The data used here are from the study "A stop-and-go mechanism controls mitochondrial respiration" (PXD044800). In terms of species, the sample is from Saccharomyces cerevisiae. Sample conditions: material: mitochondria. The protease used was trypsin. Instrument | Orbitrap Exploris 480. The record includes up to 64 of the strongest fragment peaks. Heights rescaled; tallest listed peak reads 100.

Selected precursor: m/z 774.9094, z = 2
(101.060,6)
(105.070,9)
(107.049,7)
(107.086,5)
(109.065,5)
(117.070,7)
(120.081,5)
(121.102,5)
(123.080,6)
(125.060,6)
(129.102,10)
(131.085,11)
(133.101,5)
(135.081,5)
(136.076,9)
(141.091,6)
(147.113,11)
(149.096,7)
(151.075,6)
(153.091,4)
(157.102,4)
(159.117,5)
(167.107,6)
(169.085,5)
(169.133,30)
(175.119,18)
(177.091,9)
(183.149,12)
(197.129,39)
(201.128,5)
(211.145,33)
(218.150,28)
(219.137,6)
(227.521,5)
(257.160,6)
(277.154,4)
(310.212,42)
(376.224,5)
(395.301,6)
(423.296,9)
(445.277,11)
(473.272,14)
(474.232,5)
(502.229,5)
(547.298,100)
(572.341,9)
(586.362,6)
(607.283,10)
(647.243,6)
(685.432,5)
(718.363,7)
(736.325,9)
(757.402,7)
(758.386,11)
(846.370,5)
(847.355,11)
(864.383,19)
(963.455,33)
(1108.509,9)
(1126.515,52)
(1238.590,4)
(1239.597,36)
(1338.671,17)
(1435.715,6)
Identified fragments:
147.113 y1
218.150 y2
607.283 y5
736.325 y6
864.383 y7
963.455 y8
1126.515 y9
1239.597 y10
1338.671 y11
1435.715 y12
718.363 y12^2
211.145 b2
310.212 b3
423.296 b4
586.362 b5
685.432 b6
129.102 y1-H2O
846.370 y7-H2O
847.355 y7-NH3
1108.509 y9-H2O
183.149 a2
395.301 a4
169.133 int PV-CO
197.129 int PV
277.154 int LY
376.224 int VLY
473.272 int PVLY
572.341 int PVLYV
136.076 imm. Y
Proposed peptides: {"IPVLYVQEGNW(+31.99)AK": "85%"}
Modifications: dioxidation on W11 | Elemental formula: C72H109N17O21 | Mass error: +3.8 ppm | Matched intensity: 60%